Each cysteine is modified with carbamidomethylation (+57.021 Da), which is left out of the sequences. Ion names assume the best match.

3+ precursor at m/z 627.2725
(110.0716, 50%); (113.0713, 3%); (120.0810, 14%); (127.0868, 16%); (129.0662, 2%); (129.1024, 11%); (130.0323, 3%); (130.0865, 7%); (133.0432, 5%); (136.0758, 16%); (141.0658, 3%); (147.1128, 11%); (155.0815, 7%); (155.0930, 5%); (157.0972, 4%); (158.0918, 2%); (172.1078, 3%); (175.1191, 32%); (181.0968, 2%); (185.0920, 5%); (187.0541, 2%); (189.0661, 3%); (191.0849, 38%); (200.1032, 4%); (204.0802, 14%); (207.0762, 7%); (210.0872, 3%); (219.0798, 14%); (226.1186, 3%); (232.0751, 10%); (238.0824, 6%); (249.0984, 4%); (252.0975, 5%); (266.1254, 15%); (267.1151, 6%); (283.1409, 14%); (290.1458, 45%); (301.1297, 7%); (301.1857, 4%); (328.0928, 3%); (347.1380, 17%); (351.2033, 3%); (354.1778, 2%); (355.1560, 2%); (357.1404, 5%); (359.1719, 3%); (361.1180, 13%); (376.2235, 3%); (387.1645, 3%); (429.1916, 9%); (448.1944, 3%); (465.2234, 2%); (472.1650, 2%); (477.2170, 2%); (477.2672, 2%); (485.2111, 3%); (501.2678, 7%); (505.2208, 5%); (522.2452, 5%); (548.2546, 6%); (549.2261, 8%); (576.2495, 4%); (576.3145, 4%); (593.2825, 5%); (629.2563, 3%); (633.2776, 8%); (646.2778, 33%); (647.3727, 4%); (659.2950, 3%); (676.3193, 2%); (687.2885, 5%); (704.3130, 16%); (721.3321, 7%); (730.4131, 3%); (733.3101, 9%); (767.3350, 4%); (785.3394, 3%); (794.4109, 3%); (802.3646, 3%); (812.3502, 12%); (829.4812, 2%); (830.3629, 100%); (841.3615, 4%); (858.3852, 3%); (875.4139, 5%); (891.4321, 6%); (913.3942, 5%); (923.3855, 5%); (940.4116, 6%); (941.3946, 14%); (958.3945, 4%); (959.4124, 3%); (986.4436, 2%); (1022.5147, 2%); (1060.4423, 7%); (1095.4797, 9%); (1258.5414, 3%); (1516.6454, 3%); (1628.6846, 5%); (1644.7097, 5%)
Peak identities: [(110.0716, "imm H"), (120.0810, "imm F"), (129.0662, "internal AG"), (136.0758, "imm Y"), (155.0815, "b2-CH4SO+"), (157.0972, "internal PS-CO"), (158.0918, "y1-NH3+"), (172.1078, "internal AQ-CO"), (175.1191, "y1+"), (185.0920, "internal PS"), (191.0849, "a2+"), (200.1032, "internal AQ"), (219.0798, "b2+"), (226.1186, "internal QP"), (266.1254, "internal HQ"), (283.1409, "b3-CH4SO+"), (290.1458, "y2+"), (301.1297, "internal YH"), (347.1380, "b3+"), (354.1778, "b4-CH4SO+"), (357.1404, "internal PSGD"), (387.1645, "y3-H2O+"), (448.1944, "internal FYH"), (472.1650, "internal PSGDD"), (505.2208, "internal GFYH"), (549.2261, "y5+"), (629.2563, "y6-NH3+"), (646.2778, "y6+"), (721.3321, "b7-CH4SO+"), (733.3101, "y7+"), (767.3350, "y14++"), (812.3502, "y8-H2O+"), (830.3629, "y8+"), (858.3852, "b8-CH4SO+"), (940.4116, "y9-H2O+"), (941.3946, "y9-NH3+"), (986.4436, "b9-CH4SO+"), (1095.4797, "y10+"), (1258.5414, "y11+"), (1516.6454, "y14-NH3+"), (1644.7097, "y15-NH3+")]
Sequence: M[+15.9949]AQAGFYHQPSPSGDDR [secure, 99%]
PTMs: oxidation on M1
Molecular formula: C79H114N24O28S
Matched intensity: 63%
Backbone bonds with an ion: 10 of 16
Observed mass: 1878.796 Da

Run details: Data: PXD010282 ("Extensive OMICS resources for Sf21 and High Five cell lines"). Species in the dataset: Spodoptera frugiperda and Trichoplusia ni. Conditions of this sample: strain: Sf21; material: cells; extract: tryptic peptides, high pH reversed-phase prefractionated; method: MaxQuant Andromeda peak list, HCD FTMS. Proteolysis was carried out with trypsin. The software merged each recognised isotope cluster into one peak at charge 1.